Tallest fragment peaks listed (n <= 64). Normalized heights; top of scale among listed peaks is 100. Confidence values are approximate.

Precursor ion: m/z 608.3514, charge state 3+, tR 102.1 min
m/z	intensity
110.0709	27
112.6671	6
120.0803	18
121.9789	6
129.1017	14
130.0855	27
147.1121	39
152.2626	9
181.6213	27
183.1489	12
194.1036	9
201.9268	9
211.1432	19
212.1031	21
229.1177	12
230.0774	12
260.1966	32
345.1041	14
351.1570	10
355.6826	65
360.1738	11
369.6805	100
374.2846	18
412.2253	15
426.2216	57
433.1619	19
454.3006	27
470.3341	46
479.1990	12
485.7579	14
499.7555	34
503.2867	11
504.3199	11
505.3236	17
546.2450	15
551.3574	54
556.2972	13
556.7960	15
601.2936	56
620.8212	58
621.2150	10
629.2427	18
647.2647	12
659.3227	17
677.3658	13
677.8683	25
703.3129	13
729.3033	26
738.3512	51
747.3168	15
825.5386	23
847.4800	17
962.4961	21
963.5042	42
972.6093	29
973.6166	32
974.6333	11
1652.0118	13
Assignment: IRDTDHLFIELPLLK, 0.99
PTMs: none; Share of listed intensity explained: 53%; Bonds covered: 9 of 14; Order not shown by the fragments: I1-D5, P12-L13
Fragment annotation: 147.1121 y1 | 260.1966 y2 | 470.3341 y4 | 825.5386 y7 | 972.6093 y8 | 601.2936 b5 | 738.3512 b6 | 369.6805 b6^2 | 426.2216 b7^2 | 499.7555 b8^2 | 556.2972 b9^2 | 620.8212 b10^2 | 677.3658 b11^2 | 129.1017 y1-H2O | 130.0855 y1-NH3 | 183.1489 internal LP-CO | 211.1432 internal LP | 503.2867 internal LFIE | 110.0709 immonium H | 120.0803 immonium F | 556.7960 b9^2+i | 973.6166 y8+i

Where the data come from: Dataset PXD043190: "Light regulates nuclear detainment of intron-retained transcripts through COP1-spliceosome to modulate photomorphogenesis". The sample material stems from Arabidopsis thaliana. The sample: genotype: DCS2 overexpression (YFP tag); treatment: immunoprecipitation bait DCS2 (YFP tag). Digestion was done with trypsin. Precursors were fragmented using HCD; instrument: Orbitrap Fusion.